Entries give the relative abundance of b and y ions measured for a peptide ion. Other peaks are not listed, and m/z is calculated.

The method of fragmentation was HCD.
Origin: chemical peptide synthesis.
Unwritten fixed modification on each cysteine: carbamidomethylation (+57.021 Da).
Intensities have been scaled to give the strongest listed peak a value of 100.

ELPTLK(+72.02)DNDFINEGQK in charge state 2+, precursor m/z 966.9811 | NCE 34
```text
147.113: 23% <y_1>;
243.134: 24% <b_2>;
275.171: 10% <y_2>;
332.193: 56% <y_3>;
441.234: 8% <b_4>;
461.235: 38% <y_4>;
554.318: 3% <b_5>;
575.278: 100% <y_5>;
688.362: 40% <y_6>;
690.326: 8% <y_11^2>;
754.435: 3% <b_6>;
835.431: 40% <y_7>;
845.918: 16% <y_14^2>;
950.458: 23% <y_8>;
1064.501: 39% <y_9>;
1098.531: 3% <b_9>;
1179.528: 78% <y_10>;
1379.644: 62% <y_11>;
1492.728: 20% <y_12>;
1593.776: 10% <y_13>;
1690.828: 6% <y_14>
```

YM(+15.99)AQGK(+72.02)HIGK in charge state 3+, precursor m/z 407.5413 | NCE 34
```text
147.113: 31% <y_1>;
204.134: 100% <y_2>;
227.642: 11% <y_4^2>;
311.106: 18% <b_2>;
317.218: 42% <y_3>;
356.211: 8% <y_6^2>;
382.143: 7% <b_3>;
452.703: 5% <b_7^2>;
454.277: 39% <y_4>;
455.759: 5% <y_8^2>;
654.393: 8% <y_5>;
711.415: 53% <y_6>;
839.473: 10% <y_7>;
910.510: 8% <y_8>
```

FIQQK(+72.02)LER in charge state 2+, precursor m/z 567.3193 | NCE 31
```text
175.119: 31% <y_1>;
261.160: 17% <b_2>;
304.162: 19% <y_2>;
309.184: 1% <y_4^2>;
373.214: 5% <y_5^2>;
389.218: 6% <b_3>;
417.246: 19% <y_3>;
437.243: 21% <y_6^2>;
493.785: 3% <y_7^2>;
517.277: 3% <b_4>;
617.362: 26% <y_4>;
717.393: 2% <b_5>;
745.420: 50% <y_5>;
830.477: 1% <b_6>;
873.479: 100% <y_6>;
986.563: 8% <y_7>
```

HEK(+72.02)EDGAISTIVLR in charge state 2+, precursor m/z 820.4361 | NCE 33
```text
175.119: 18% <y_1>;
267.109: 71% <b_2>;
288.203: 5% <y_2>;
387.271: 7% <y_3>;
420.180: 1% <b_7^2>;
465.293: 2% <y_9^2>;
467.225: 15% <b_3>;
476.722: 1% <b_8^2>;
500.355: 4% <y_4>;
520.238: 1% <b_9^2>;
596.267: 10% <b_4>;
601.403: 5% <y_5>;
627.304: 1% <b_11^2>;
687.385: 1% <y_12^2>;
688.435: 21% <y_6>;
711.294: 16% <b_5>;
733.380: 1% <b_13^2>;
751.907: 1% <y_13^2>;
768.316: 2% <b_6>;
801.519: 17% <y_7>;
839.353: 12% <b_7>;
872.556: 8% <y_8>;
929.578: 54% <y_9>;
952.437: 8% <b_8>;
1039.469: 2% <b_9>;
1044.605: 38% <y_10>;
1140.517: 2% <b_10>;
1173.647: 52% <y_11>;
1253.601: 3% <b_11>;
1352.669: 3% <b_12>;
1373.763: 100% <y_12>;
1465.753: 3% <b_13>;
1502.806: 41% <y_13>
```

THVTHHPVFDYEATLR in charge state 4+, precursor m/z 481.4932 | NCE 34
```text
175.119: 43% <y_1>;
239.114: 100% <b_2>;
288.203: 9% <y_2>;
338.182: 51% <b_3>;
357.178: 10% <b_6^2>;
389.251: 28% <y_3>;
439.230: 16% <b_4>;
445.547: 5% <b_11^3>;
449.895: 12% <y_11^3>;
460.288: 98% <y_4>;
529.263: 5% <y_13^3>;
557.282: 20% <y_9^2>;
562.286: 13% <y_14^3>;
576.289: 33% <b_5>;
589.330: 63% <y_5>;
605.809: 95% <y_10^2>;
674.338: 13% <y_11^2>;
713.348: 10% <b_6>;
1113.557: 16% <y_9>;
1210.610: 11% <y_10>
```

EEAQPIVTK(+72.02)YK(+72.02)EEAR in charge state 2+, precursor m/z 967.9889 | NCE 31
```text
175.119: 42% <y_1>;
246.156: 23% <y_2>;
259.092: 24% <b_2>;
330.130: 24% <b_3>;
375.199: 14% <y_3>;
458.188: 12% <b_4>;
504.241: 7% <y_4>;
584.796: 8% <y_8^2>;
668.325: 1% <b_6>;
704.357: 10% <y_5>;
739.398: 6% <y_11^2>;
767.393: 6% <b_7>;
867.421: 27% <y_6>;
1067.537: 29% <y_7>;
1068.557: 3% <b_9>;
1168.584: 68% <y_8>;
1231.620: 1% <b_10>;
1267.653: 40% <y_9>;
1380.737: 12% <y_10>;
1477.790: 100% <y_11>
```

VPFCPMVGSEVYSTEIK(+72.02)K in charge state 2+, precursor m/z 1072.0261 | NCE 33
```text
147.113: 15% <y_1>;
197.128: 56% <b_2>;
344.197: 34% <b_3>;
347.229: 100% <y_2>;
460.313: 37% <y_3>;
589.356: 18% <y_4>;
690.403: 23% <y_5>;
777.435: 43% <y_6>;
820.416: 14% <y_14^2>;
888.411: 22% <b_8>;
940.499: 46% <y_7>;
1039.567: 20% <y_8>;
1168.610: 11% <y_9>;
1255.642: 18% <y_10>;
1312.663: 94% <y_11>;
1411.731: 33% <y_12>;
1542.772: 15% <y_13>;
1639.825: 86% <y_14>
```

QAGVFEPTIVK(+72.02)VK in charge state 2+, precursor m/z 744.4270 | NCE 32
```text
147.113: 12% <y_1>;
200.103: 46% <b_2>;
246.181: 10% <y_2>;
257.124: 33% <b_3>;
356.193: 17% <b_4>;
380.252: 1% <y_6^2>;
428.779: 12% <y_7^2>;
446.297: 30% <y_3>;
503.261: 3% <b_5>;
545.366: 22% <y_4>;
632.304: 3% <b_6>;
644.879: 1% <y_11^2>;
658.450: 15% <y_5>;
671.374: 1% <b_12^2>;
729.357: 1% <b_7>;
759.497: 4% <y_6>;
856.550: 100% <y_7>;
943.488: 2% <b_9>;
985.593: 30% <y_8>;
1042.557: 2% <b_10>;
1132.661: 45% <y_9>;
1231.730: 5% <y_10>;
1288.751: 18% <y_11>;
1341.741: 1% <b_12>;
1359.788: 3% <y_12>
```

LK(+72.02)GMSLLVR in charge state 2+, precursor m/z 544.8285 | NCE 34
```text
175.119: 12% <y_1>;
274.187: 3% <y_2>;
314.207: 12% <b_2>;
371.229: 7% <b_3>;
387.271: 4% <y_3>;
488.286: 9% <y_8^2>;
500.355: 2% <y_4>;
502.269: 1% <b_4>;
587.388: 10% <y_5>;
718.428: 9% <y_6>;
775.449: 100% <y_7>;
975.566: 16% <y_8>
```

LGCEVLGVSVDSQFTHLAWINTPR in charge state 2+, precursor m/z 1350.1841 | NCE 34
```text
171.113: 8% <b_2>;
175.119: 21% <y_1>;
272.172: 47% <y_2>;
331.143: 48% <b_3>;
373.219: 21% <y_3>;
460.186: 61% <b_4>;
487.262: 53% <y_4>;
559.254: 61% <b_5>;
600.346: 52% <y_5>;
672.339: 16% <b_6>;
729.360: 22% <b_7>;
785.910: 8% <y_13^2>;
786.426: 71% <y_6>;
828.428: 22% <b_8>;
857.463: 100% <y_7>;
936.474: 9% <y_16^2>;
970.547: 56% <y_8>;
1014.518: 8% <y_18^2>;
1014.529: 8% <b_10>;
1071.061: 10% <y_19^2>;
1107.606: 49% <y_9>;
1120.595: 7% <y_20^2>;
1208.653: 51% <y_10>;
1355.722: 40% <y_11>;
1483.781: 18% <y_12>;
1570.812: 68% <y_13>;
1685.839: 41% <y_14>;
1784.908: 23% <y_15>;
1871.940: 73% <y_16>;
1971.008: 9% <y_17>
```

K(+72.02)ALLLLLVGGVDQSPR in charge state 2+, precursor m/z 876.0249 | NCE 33
```text
175.119: 11% <y_1>;
272.160: 26% <b_2>;
272.172: 11% <y_2>;
359.204: 12% <y_3>;
385.245: 68% <b_3>;
487.262: 35% <y_4>;
498.329: 31% <b_4>;
611.413: 31% <b_5>;
724.497: 23% <b_6>;
758.379: 26% <y_7>;
815.401: 100% <y_8>;
914.469: 78% <y_9>;
1027.553: 71% <y_10>;
1140.637: 69% <y_11>;
1253.721: 49% <y_12>;
1366.805: 24% <y_13>;
1479.878: 8% <b_14>;
1479.889: 8% <y_14>
```